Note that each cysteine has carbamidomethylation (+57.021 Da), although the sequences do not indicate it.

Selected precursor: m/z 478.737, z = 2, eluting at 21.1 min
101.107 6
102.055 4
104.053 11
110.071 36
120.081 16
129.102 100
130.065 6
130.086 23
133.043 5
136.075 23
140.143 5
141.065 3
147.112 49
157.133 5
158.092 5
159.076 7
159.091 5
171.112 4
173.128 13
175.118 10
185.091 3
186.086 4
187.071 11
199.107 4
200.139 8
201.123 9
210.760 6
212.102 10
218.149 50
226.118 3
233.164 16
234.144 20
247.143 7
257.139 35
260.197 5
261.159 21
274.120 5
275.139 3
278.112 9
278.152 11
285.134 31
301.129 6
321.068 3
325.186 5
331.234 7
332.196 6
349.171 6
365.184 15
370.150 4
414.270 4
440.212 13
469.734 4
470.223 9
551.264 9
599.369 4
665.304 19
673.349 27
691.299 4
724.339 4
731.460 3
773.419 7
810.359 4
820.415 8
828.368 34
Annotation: 101.107 is a1, 104.053 is imm M, 129.102 is y1-H2O, 130.086 is y1-NH3, 136.075 is imm Y, 147.112 is y1, 159.091 is imm W, 275.139 is b2-NH3, 278.152 is y2, 365.184 is y3, 469.734 is prec-H2O 2+, 470.223 is prec-NH3 2+, 551.264 is y4, 665.304 is y5, 810.359 is b6, 828.368 is y6
Possible identities:
- KYNWSMK, confident
Bond coverage: 6 of 6
Protein: Ribosomal protein L37 (LOC116297128, A0A6P8I926)
Position in protein: 46-52
Observed mass: 955.459 Da
Stretches of unproven order: none

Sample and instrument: Organism(s): Actinia fragacea. Recorded for this sample: material: nematocysts; extract: SDT buffer protein extract, trypsin digest. Cleavage enzyme: trypsin. Analysis was carried out on Q Exactive HF.